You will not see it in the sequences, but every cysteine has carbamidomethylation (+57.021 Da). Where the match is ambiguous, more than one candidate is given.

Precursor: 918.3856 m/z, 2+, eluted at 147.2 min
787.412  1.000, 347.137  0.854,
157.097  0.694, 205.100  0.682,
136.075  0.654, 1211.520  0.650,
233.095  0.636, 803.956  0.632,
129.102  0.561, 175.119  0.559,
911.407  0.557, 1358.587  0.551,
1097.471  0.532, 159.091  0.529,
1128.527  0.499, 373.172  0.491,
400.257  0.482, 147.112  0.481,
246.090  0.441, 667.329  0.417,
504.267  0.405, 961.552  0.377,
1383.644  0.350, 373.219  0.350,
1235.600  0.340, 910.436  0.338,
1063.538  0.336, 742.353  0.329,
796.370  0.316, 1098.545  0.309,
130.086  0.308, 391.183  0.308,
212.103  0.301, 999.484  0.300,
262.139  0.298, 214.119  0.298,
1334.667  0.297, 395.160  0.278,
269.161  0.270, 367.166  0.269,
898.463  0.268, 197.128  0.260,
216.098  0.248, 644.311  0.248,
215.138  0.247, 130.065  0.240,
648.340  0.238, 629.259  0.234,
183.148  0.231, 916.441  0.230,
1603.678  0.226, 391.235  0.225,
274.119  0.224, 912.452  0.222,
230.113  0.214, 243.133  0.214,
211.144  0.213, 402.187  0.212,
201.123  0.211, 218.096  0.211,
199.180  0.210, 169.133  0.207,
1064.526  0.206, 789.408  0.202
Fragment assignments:
347.137	b3
205.100	a2
136.075	imm(Y)
1211.520	y9
233.095	b2
129.102	y1-H2O
1358.587	y10
1097.471	y8
159.091	imm(W)
373.172	y3-H2O
147.112	y1
667.329	y5
504.267	y4
796.370	y6
130.086	y1-NH3
391.183	y3
262.139	y2
1603.678	y12
Assignment: TMNMFNWDEYIEDK
Reliability: 0.99
Mods: none
Formula: C81H114N18O27S2
Precursor error: +1.3 ppm
Matched intensity: 38%
Bonds covered: 11 of 13
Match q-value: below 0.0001
Protein: Sodium channel protein type 2 subunit alpha (Scn2a, B1AWN6)

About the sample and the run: The sample material stems from Mus musculus. Sample conditions: genotype: wild type. Proteins were digested with trypsin. Run on Q Exactive Plus, fragmented with HCD.